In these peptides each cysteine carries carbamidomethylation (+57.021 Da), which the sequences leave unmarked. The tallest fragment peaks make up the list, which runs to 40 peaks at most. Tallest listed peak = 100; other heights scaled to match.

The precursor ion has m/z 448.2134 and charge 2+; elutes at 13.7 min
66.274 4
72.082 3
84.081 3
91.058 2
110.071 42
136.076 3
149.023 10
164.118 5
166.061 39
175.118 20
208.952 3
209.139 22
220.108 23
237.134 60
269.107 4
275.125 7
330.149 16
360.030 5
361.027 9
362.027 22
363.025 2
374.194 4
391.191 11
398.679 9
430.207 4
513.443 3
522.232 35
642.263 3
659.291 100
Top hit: VHHMSER 99%
Chemical formula: C36H58N14O11S
Calculated monoisotopic mass: 894.4130 Da
Precursor mass error: -0.9 ppm
Matched intensity: 71%
Backbone bonds with an ion: 5 of 6
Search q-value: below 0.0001
Protein's organism: Mus musculus
Residues the ladder does not order: S5-E6
Explained peaks:
175.118 → y1
391.191 → y3
522.232 → y4
659.291 → y5
330.149 → y5^2
398.679 → y6^2
237.134 → b2
374.194 → b3
642.263 → y5-17
209.139 → a2
269.107 → int. HM
275.125 → int. HH
72.082 → imm V
110.071 → imm H

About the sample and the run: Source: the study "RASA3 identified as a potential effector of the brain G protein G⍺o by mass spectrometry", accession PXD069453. Origin (species): Mus musculus. Sample details: material: whole brain lysate immunoprecipitate; treatment: control IgG IP; extract: gel plug in-gel tryptic digest. Proteolysis: trypsin. The instrument was Q Exactive Plus.